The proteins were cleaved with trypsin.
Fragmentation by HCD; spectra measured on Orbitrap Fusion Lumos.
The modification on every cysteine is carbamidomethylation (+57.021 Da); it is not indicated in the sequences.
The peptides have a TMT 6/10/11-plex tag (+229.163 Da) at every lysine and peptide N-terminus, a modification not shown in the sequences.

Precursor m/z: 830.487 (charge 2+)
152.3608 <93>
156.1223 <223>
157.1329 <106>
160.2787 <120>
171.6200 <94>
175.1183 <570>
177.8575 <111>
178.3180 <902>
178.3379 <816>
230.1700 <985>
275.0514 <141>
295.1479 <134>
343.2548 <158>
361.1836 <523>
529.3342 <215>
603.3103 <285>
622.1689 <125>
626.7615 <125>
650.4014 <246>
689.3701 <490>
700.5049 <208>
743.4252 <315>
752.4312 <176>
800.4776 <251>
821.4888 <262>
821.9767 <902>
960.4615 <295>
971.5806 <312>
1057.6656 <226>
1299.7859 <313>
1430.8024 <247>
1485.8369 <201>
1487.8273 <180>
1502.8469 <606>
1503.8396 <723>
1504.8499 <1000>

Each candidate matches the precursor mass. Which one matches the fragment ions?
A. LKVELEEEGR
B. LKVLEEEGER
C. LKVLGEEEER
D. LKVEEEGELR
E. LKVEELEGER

E, that is, LKVEELEGER. Matched fragment ions of the b and y series: 9 for A, 9 for B, 6 for C, 9 for D and 12 for E.

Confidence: confident
Marked peaks:
175.1183	y1
230.1700	tag ion
343.2548	b1
361.1836	y3
529.3342	b5^2+
603.3103	y5
650.4014	b7^2+
700.5049	b2
743.4252	b9^2+
821.4888	p-H2O^2+
821.9767	p-NH3^2+
960.4615	y8
1057.6656	b5
1299.7859	b7
1485.8369	b9